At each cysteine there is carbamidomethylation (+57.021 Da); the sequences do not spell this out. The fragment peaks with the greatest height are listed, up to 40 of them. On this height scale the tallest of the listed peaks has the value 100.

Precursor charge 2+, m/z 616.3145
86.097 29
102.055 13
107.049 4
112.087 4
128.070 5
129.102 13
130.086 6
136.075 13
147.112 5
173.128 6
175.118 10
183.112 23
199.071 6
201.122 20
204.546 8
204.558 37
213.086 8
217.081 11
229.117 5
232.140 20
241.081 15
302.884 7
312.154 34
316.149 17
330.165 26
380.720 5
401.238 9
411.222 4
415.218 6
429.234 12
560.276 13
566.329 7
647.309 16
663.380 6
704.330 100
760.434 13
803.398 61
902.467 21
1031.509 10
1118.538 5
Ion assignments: imm L/I 86.097, imm E 102.055, imm R-NH3 112.087, a2 173.128, y1 175.118, b2-H2O 183.112, internal-SE-H2O 199.071, b2 201.122, internal-SE 217.081, internal-EV 229.117, y2 232.140, b3-H2O 312.154, internal-SEV 316.149, b3 330.165, a4 401.238, b4-H2O 411.222, internal-SEVV 415.218, b4 429.234, y5 560.276, y6 647.309, y7 704.330, y8 803.398, y9 902.467, y10 1031.509, y11 1118.538
Suggested sequence: LSEVVGSGK(+27.99)DGR, 90%
Modifications: formylation on K9
Molecular formula: C50H86N16O20
Monoisotopic mass: 1230.6204 Da
Explained intensity: 76%
Protein match: Lipoamide acyltransferase component of branched-chain alpha-keto acid dehydrogenase complex, mitochondrial (Dbt, P53395)
Species: Mus musculus
Neutral mass: 1230.614 Da
Stretches of unproven order: G8-D10

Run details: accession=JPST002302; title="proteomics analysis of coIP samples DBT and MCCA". This one is from Mus musculus. Recorded for this sample: treatment: anti-DBT antibody pull-down. Peptides were generated by digestion with trypsin. The fragmentation method was HCD, and the measurements were made on Q Exactive.